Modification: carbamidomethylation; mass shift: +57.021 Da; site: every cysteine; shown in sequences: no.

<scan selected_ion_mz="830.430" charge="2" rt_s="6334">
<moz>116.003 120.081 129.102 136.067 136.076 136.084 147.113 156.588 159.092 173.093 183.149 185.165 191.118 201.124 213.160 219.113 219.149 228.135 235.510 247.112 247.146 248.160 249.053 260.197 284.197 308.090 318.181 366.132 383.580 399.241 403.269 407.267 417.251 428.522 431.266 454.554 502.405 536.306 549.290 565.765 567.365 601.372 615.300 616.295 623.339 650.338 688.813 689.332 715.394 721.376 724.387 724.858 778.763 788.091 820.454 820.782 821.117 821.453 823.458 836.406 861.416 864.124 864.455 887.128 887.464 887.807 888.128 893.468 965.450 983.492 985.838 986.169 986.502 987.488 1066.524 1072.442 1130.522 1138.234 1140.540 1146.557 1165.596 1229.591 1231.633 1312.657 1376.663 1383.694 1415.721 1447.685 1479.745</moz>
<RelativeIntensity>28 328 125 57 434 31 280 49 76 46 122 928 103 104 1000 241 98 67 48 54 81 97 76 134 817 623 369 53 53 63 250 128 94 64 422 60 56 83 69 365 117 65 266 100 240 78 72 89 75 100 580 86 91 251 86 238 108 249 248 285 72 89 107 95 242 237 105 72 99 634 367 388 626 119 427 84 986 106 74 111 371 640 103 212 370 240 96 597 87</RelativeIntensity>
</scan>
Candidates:
1. IVAFVM[Oxidation]CVTSEFLK (confidence 0.99)
Molecular formula: C76H122N16O21S2
Theoretical neutral mass: 1658.8412 Da
Intensity explained: 61%
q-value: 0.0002
Species: Ixodes scapularis
Labelled peaks: 120.081 = imm(F), 129.102 = y_1-H2O, 147.113 = y_1, 185.165 = a_2, 191.118 = int(AF-CO), 201.124 = int(VT), 213.160 = b_2, 219.113 = int(AF), 219.149 = int(FV-CO), 247.112 = int(VM[Oxidation]), 247.146 = int(FV), 260.197 = y_2, 284.197 = b_3, 318.181 = int(VAF), 403.269 = a_4, 407.267 = y_3, 417.251 = int(VAFV), 431.266 = b_4, 536.306 = y_4, 565.765 = y_9++, 615.300 = y_10++, 623.339 = y_5, 724.387 = y_6, 823.458 = y_7, 983.492 = y_8, 1066.524 = y_9-CH4SO, 1130.522 = y_9, 1165.596 = y_10-CH4SO, 1229.591 = y_10, 1312.657 = y_11-CH4SO, 1376.663 = y_11, 1383.694 = y_12-CH4SO, 1447.685 = y_12

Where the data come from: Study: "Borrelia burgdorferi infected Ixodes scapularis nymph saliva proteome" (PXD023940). Recorded for this sample: organism: Ixodes scapularis; material: saliva. Cleaved with trypsin. What were the spectra measured on? Q Exactive.